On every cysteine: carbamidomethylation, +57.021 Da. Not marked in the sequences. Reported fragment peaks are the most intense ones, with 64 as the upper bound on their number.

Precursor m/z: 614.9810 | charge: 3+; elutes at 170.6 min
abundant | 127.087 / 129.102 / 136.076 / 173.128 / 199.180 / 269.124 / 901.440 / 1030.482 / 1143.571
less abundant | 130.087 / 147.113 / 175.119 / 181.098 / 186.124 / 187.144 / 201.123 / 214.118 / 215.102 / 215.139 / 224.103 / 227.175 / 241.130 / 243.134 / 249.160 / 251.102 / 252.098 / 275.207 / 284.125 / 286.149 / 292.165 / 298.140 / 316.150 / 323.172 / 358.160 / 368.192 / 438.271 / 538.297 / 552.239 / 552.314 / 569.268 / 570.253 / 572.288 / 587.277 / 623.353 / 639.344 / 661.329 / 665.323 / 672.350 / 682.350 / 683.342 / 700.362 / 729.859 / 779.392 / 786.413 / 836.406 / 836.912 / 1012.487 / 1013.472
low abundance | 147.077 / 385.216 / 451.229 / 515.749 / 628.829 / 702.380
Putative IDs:
  [Carbamyl]-KNVDSILEDYANYKK [0.99]
Theoretical neutral mass: 1841.9159 Da | Precursor error: +2.8 ppm | Protein match: Mortality factor 4-like protein 1 (MORF4L1, Q9UBU8) | Protein positions: 227-241 | Measured neutral mass: 1841.921 Da
Peaks accounted for: 136.076 is Imm-Y, 269.124 is b2-NH3+, 1030.482 is y8+, 901.440 is y7+, 129.102 is y1-H2O+, 1143.571 is y9+, 173.128 is internal SI-CO, 199.180 is internal IL-CO, 786.413 is y6+, 623.353 is y5+, 147.113 is y1+, 672.350 is y11++, 779.392 is y13++, 729.859 is y12++, 572.288 is y9++, 298.140 is internal DSI-H2O, 275.207 is y2+, 552.314 is y4+, 201.123 is internal SI, 243.134 is internal LE, 438.271 is y3+, 130.087 is y1-NH3+, 587.277 is b5+, 569.268 is b5-H2O+, 700.362 is b6+, 215.139 is internal LE-CO, 227.175 is internal IL, 836.912 is y14++ M+1, 682.350 is b6-H2O+, 186.124 is internal NV-CO, 214.118 is internal NV, 683.342 is b6-NH3+, 358.160 is internal LED, 368.192 is b3-NH3+, 316.150 is internal DSI, 286.149 is b2+, 292.165 is internal YK, 570.253 is b5-NH3+, 836.406 is y14++, 215.102 is internal VD, 451.229 is y7++, 515.749 is y8++, 628.829 is y10++, 385.216 is b3+

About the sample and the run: Sampled organism(s): Homo sapiens. Conditions of this sample: strain: LoVo. The proteins had been digested by trypsin. Peptides were fragmented with HCD.